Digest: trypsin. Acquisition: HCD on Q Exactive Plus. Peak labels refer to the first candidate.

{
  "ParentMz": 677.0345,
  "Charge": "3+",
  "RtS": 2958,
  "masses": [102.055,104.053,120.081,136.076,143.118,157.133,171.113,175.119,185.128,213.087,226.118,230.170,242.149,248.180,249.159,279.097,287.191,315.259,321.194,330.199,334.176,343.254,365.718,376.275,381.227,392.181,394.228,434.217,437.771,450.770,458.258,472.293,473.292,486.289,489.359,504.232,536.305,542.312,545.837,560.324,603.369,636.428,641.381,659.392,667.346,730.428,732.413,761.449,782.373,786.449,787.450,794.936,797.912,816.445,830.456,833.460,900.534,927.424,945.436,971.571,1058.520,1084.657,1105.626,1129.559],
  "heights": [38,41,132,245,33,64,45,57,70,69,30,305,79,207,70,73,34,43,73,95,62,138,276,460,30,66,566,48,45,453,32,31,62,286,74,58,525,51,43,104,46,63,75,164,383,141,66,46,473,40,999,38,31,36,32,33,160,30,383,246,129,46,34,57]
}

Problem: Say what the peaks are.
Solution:
  376.28 y1 +K[TMT6plex]
  536.31 y2 +C[Carbamidomethyl]
  667.35 y3 +M
  334.18 y3(2+)
  782.37 y4 +D
  945.44 y5 +Y
  1058.52 y6 +L
  1129.56 y7 +A
  473.29 b3 +[TMT6plex]-TAA
  560.32 b4 +S
  659.39 b5 +V
  730.43 b6 +A
  787.45 b7 +G
  900.53 b8 +L
  971.57 b9 +A
  1084.66 b10 +L
  927.42 y5-18
  542.31 b4-18
  641.38 b5-18
  143.12 internal VA-28
  157.13 internal LA-28
  171.11 internal VA
  185.13 internal LA
  242.15 internal AGL
  279.10 internal YD
  392.18 internal LYD
  104.05 immonium M
  136.08 immonium Y
  230.17 intact tag

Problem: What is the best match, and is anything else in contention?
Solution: [TMT6plex]-TAASVAGLALYDMC[Carbamidomethyl]K[TMT6plex], probability 99%